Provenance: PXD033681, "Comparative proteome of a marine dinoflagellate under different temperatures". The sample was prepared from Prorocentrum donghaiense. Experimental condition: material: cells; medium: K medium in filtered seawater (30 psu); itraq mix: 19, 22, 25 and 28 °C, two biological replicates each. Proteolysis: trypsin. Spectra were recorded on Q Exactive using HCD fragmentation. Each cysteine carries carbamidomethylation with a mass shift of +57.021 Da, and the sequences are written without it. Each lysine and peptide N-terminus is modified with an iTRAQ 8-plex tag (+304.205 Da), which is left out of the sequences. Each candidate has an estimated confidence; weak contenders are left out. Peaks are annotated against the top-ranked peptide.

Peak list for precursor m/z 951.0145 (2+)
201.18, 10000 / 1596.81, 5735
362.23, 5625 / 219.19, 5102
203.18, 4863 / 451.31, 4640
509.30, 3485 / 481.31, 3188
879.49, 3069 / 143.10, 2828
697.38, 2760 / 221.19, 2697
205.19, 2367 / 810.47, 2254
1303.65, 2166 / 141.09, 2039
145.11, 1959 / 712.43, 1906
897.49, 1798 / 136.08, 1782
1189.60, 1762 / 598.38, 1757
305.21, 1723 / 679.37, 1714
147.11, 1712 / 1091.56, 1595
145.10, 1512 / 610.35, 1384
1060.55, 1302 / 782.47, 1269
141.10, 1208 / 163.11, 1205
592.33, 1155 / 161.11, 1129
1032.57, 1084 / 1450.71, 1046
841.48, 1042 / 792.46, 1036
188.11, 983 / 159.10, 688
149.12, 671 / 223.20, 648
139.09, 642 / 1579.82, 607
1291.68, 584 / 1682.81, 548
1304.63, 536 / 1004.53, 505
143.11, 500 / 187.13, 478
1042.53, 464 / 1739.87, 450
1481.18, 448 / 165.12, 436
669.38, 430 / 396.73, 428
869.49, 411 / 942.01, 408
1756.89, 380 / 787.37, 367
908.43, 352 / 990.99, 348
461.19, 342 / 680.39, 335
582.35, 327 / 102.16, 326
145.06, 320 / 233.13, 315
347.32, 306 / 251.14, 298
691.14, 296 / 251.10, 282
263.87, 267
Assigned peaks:
- y1, 451.31
- y2, 598.38
- y3, 712.43
- y4, 841.48
- y5, 1004.53
- y6, 1091.56
- y8, 1291.68
- b1, 362.23
- b2, 509.30
- b3, 610.35
- b4, 697.38
- b5, 810.47
- b6, 897.49
- b7, 1060.55
- b8, 1189.60
- b9, 1303.65
- b10, 1450.71
- b3-H2O, 592.33
- b4-H2O, 679.37
- b5-H2O, 792.46
- b6-H2O, 879.49
- a2, 481.31
- a3, 582.35
- a4, 669.38
- a5, 782.47
- precursor-H2O^2+, 942.01
- internal SY, 251.10
- imm Y, 136.08
- tag ion, 305.21
First choice: GFTSLSYENFK
Estimated confidence: confident
PTMs: only the fixed ones; Mass error: -2.5 ppm; Observed mass: 1900.014 Da